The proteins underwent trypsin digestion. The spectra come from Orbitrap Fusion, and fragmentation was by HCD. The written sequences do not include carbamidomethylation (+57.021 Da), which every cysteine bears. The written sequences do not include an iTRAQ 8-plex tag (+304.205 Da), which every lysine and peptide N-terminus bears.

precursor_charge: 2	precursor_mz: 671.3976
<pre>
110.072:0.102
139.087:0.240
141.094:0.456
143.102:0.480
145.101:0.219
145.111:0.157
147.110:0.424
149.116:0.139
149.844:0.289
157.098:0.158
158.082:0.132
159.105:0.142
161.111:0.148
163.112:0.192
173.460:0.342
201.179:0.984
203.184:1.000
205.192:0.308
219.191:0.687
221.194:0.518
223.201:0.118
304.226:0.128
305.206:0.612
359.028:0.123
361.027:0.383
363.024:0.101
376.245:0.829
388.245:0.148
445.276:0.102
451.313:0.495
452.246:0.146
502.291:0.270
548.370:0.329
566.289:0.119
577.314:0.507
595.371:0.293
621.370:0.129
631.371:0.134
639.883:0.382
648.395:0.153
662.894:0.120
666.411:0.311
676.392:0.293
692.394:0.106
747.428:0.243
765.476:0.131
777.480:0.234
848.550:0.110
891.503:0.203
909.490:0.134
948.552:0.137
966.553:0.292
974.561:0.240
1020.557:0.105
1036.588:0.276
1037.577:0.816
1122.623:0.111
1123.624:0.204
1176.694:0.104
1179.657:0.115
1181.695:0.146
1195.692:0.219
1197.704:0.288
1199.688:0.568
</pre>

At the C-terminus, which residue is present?
The residue is lysine (K).

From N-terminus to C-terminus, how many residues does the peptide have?
The peptide has 8 residues.

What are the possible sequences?
ASNVAGSK [strong]

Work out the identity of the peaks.
376.245 (b1) | 445.276 (b2-H2O) | 451.313 (y1) | 577.314 (b3) | 595.371 (y3) | 648.395 (y4-H2O) | 662.894 (precursor-NH3 2+) | 666.411 (y4) | 676.392 (b4) | 747.428 (b5) | 765.476 (y5) | 948.552 (y7-H2O) | 966.553 (y7)